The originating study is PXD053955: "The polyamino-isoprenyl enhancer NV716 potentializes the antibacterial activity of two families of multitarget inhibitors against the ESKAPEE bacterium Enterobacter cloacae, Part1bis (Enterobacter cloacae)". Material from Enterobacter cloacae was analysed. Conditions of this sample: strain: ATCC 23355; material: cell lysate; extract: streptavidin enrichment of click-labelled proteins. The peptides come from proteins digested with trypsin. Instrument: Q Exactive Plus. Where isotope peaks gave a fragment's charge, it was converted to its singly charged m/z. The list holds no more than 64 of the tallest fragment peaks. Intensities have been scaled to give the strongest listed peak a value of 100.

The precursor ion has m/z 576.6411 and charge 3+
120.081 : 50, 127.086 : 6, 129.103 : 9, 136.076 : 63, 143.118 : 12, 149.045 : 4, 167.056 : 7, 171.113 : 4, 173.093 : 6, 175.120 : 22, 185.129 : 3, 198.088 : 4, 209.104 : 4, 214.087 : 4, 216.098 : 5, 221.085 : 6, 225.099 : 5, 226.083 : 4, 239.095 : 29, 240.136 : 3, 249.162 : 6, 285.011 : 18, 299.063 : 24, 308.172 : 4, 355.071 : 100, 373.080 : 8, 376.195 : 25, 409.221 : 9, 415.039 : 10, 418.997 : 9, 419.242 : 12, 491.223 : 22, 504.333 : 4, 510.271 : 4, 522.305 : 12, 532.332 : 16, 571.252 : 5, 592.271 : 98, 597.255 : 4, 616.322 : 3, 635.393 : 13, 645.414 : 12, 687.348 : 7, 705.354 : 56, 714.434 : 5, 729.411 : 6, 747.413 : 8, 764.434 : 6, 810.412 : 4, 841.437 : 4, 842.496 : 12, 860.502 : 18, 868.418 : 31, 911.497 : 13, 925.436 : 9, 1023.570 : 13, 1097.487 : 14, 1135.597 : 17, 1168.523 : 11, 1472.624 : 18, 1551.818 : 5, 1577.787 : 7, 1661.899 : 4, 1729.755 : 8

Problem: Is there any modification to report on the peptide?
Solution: No modification to report.

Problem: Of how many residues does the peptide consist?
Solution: 15 residues.

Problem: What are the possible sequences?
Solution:
1. LPHALLSQYLTDNSR [high, 99%]

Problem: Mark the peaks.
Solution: imm(Y) 136.08; y1 175.12; int(AL) 185.13; int(SQ-H2O) 198.09; int(HA) 209.10; int(SQ) 216.10; y3 376.20; b4 419.24; y4 491.22; a5 504.33; b5 532.33; y5 592.27; b6 645.41; y6-H2O 687.35; y6 705.35; b7-H2O 714.43; b8-H2O 842.50; b8 860.50; y7 868.42; b9 1023.57

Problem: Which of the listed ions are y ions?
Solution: y1, y3, y4, y5, y6 and y7.

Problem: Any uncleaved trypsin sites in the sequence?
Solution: No.